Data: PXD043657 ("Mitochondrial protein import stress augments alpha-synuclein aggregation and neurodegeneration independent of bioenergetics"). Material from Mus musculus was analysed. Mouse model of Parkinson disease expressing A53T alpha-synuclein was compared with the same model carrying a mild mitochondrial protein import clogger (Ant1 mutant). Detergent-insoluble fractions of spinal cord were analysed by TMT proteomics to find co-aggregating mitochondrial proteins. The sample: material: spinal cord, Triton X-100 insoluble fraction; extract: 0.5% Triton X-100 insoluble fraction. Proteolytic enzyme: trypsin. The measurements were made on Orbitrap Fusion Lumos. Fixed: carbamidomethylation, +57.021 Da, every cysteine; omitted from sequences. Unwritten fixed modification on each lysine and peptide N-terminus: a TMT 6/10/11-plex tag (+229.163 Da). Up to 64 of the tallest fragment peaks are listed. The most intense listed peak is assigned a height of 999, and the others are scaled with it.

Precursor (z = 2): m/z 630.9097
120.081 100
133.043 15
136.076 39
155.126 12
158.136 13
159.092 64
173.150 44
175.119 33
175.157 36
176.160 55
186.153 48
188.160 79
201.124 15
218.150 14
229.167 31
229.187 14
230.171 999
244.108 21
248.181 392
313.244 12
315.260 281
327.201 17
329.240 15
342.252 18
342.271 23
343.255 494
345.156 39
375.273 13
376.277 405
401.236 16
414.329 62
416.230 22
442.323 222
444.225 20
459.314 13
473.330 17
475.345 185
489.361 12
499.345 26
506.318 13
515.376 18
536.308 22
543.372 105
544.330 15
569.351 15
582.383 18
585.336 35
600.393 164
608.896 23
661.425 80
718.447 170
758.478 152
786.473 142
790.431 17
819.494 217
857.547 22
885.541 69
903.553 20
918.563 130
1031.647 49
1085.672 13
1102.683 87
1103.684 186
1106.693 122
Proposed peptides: {"LVTGWVK": "99%"}
Modifications: only the fixed ones
Molecular formula: C55[13C]8H103N11[15N]2O13
Calculated mass: 1259.8007 Da
Error: +3.3 ppm
Intensity explained: 70%
Cleavages seen: 6 of 6
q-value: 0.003
Protein's organism: Mus musculus
Observed mass: 1259.805 Da
Peak identities:
120.081 100 ?
133.043 15 ?
136.076 39 ?
155.126 12 ?
158.136 13 ?
159.092 64 immonium W
173.150 44 ?
175.119 33 ?
175.157 36 ?
176.160 55 ?
186.153 48 ?
188.160 79 ?
201.124 15 int VT
218.150 14 ?
229.167 31 ?
229.187 14 ?
230.171 999 whole tag
244.108 21 int GW
248.181 392 ?
313.244 12 ?
315.260 281 a1
327.201 17 ?
329.240 15 ?
342.252 18 ?
342.271 23 ?
343.255 494 b1
345.156 39 int TGW
375.273 13 ?
376.277 405 y1
401.236 16 ?
414.329 62 a2
416.230 22 ?
442.323 222 b2
444.225 20 int VTGW
459.314 13 ?
473.330 17 ?
475.345 185 y2
489.361 12 ?
499.345 26 ?
506.318 13 ?
515.376 18 a3
536.308 22 ?
543.372 105 b3
544.330 15 ?
569.351 15 ?
582.383 18 b4-H2O
585.336 35 ?
600.393 164 b4
608.896 23 ?
661.425 80 y3
718.447 170 y4
758.478 152 a5
786.473 142 b5
790.431 17 ?
819.494 217 y5
857.547 22 a6
885.541 69 b6
903.553 20 ?
918.563 130 y6
1031.647 49 ?
1085.672 13 ?
1102.683 87 ?
1103.684 186 ?
1106.693 122 ?